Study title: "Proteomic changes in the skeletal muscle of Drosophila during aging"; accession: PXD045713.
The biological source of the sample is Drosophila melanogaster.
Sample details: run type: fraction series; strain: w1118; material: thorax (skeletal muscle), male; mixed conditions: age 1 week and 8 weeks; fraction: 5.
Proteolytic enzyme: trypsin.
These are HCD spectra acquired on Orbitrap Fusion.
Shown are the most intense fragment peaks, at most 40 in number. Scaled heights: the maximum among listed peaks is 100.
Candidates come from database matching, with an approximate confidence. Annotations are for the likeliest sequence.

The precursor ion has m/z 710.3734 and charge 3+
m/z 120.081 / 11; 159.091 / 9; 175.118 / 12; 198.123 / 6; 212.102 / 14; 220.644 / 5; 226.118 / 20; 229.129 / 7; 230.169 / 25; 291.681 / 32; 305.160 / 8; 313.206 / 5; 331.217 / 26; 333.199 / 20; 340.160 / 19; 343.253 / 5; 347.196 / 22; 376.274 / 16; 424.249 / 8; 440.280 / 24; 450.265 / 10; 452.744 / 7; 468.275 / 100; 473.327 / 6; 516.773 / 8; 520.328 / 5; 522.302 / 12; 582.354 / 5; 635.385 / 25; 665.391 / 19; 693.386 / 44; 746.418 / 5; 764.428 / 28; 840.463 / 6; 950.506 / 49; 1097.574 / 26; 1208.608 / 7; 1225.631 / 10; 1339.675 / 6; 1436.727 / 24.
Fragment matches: imm(F) at 120.081 | imm(W) at 159.091 | y1 at 175.118 | PQ-CO internal at 198.123 | PN internal at 212.102 | PQ internal at 226.118 | tag ion at 230.169 | y2-NH3 at 305.160 | b1 at 331.217 | QPN internal at 340.160 | b4(2+) at 347.196 | a2 at 440.280 | b2-H2O at 450.265 | b6(2+) at 452.744 | b2 at 468.275 | b7(2+) at 516.773 | y4 at 522.302 | y5 at 635.385 | a4 at 665.391 | b4 at 693.386 | y6-H2O at 746.418 | y6 at 764.428 | y7 at 950.506 | y8 at 1097.574 | y9-NH3 at 1208.608 | y9 at 1225.631 | y10 at 1339.675 | y11 at 1436.727
Rank 1: [TMT6plex]-THPQPNQFWELSIFR (99%)
Modified residues: a TMT 6/10/11-plex tag on the N-terminus; Molecular formula: C97[13C]4H146N25[15N]O25; Error: -3.4 ppm; Intensity explained: 83%; Backbone bonds with an ion: 11 of 14; Observed mass: 2128.098 Da; Residues whose order the peaks leave open: P3-Q4, S12-F14